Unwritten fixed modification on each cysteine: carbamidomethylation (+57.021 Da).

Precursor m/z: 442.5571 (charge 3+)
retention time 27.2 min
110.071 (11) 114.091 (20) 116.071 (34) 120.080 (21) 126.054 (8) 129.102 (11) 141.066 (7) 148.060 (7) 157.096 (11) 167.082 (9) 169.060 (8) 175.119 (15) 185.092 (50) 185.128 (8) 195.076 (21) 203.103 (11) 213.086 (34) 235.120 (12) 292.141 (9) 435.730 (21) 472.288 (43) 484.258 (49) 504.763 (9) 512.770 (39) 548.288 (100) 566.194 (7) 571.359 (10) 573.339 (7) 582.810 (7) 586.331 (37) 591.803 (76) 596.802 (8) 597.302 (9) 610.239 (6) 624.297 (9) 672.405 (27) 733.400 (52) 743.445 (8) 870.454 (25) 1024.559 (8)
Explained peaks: 548.288 = y10 2+; 591.803 = y11 2+; 733.400 = y6; 484.258 = y8 2+; 472.288 = y4; 512.770 = y9 2+; 586.331 = y5; 213.086 = b2-H2O; 116.071 = a1; 870.454 = y7; 435.730 = y7 2+; 120.080 = immonium F; 175.119 = y1; 235.120 = PH internal; 110.071 = immonium H; 203.103 = a2; 292.141 = GPH internal
Rank 1: [Acetyl]-TSAGPHFNPLSR (confidence 99%)
Monoisotopic mass: 1324.6524 Da; Precursor error: -2.2 ppm; Protein match: Superoxide dismutase [Cu-Zn] (SOD1, P00441); Measured neutral mass: 1324.649 Da; Order not shown by the fragments: P9-S11

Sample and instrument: The sample originates from Homo sapiens. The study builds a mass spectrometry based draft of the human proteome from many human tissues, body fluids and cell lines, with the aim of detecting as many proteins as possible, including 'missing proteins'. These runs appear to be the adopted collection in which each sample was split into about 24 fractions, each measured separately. Fragmentation type: HCD.